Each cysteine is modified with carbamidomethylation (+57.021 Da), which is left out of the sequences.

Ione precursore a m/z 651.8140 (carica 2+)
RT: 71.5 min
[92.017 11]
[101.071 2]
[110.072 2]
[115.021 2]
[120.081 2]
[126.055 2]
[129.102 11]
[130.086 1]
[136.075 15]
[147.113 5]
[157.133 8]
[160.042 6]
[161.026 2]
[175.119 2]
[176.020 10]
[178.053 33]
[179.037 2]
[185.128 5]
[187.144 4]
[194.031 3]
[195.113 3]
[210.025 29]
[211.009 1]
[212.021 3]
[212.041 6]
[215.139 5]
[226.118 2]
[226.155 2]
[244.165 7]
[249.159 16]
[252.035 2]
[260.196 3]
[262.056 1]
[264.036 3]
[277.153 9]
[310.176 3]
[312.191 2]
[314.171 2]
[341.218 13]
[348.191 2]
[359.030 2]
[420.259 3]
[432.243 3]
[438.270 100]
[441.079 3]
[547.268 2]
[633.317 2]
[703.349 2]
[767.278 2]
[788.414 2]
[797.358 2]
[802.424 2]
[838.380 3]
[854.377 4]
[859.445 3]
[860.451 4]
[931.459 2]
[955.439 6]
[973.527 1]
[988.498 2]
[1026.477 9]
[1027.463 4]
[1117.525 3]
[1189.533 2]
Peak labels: y1-H2O+ (129.10), y1-NH3+ (130.09), immonium Y (136.08), y1+ (147.11), a2+ (249.16), y2+ (260.20), b2+ (277.15), b3+ (348.19), y4+ (432.24), y5+ (547.27), y7+ (797.36), y8+ (854.38), y9+ (955.44), y10+ (1026.48), y11+ (1189.53)
Match: LYATGSYDGDIK
Chance of being right: 99%
Mods: none | Formula: C58H87N13O21 | Theoretical neutral mass: 1301.6139 Da | Precursor error: -0.4 ppm | Intensity explained: 22% | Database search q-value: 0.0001 | Residues whose order the peaks leave open: S6-Y7, G9-D10

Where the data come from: The biological source of the sample is Drosophila melanogaster. The sample: material: whole adult flies; extract: anti-GFP immunoprecipitate. The enzyme used for digestion was trypsin. MS used: Q Exactive.